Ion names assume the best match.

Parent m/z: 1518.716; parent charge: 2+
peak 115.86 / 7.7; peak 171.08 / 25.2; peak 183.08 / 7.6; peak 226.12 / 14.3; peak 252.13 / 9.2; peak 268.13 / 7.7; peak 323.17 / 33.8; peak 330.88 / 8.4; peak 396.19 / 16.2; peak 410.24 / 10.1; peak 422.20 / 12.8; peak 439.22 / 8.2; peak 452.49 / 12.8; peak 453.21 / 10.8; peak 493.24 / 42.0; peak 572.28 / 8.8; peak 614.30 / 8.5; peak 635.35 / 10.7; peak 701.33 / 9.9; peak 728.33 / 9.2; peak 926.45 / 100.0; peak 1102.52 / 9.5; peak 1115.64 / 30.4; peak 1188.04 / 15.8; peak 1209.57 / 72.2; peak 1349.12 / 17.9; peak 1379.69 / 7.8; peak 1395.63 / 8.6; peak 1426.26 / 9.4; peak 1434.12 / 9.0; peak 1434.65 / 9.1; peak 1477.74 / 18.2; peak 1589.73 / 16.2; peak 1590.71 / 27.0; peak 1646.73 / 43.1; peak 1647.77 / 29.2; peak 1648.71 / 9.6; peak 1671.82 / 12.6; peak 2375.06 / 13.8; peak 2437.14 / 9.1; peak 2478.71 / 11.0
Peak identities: 614.30 [y6], 701.33 [y7 +S], 926.45 [y10 +PGA], 1209.57 [y13 +PGE], 1395.63 [y15 +GE], 1589.73 [y17 +PP], 1646.73 [y18 +G], 1102.52 [y23^2+], 323.17 [b4-H2O], 171.08 [int(P[Oxidation]G)], 226.12 [int(PQ)], 252.13 [int(PGP)], 268.13 [int(P[Oxidation]GP)], 396.19 [int(P[Oxidation]GAPG)], 493.24 [int(PP[Oxidation]GAPG)]
Top candidate: GLP[Oxidation]GPP[Oxidation]GAPGPQGFQGPPGEPGEPGASGPMGPR [very low, 15%]; GLP[Oxidation]GPPGAP[Oxidation]GPQGFQGPPGEPGEPGASGPMGPR [very low, 15%]
Too few site-determining ions to place the modification firmly.
Measured neutral mass: 3035.417 Da

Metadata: Species: Homo sapiens. Experimental condition: material: normal palmar fascia explant tissue; clinical group: normal (carpal tunnel surgery control). The protein sample was treated with trypsin for digestion. The mass spectrometer was Q Exactive.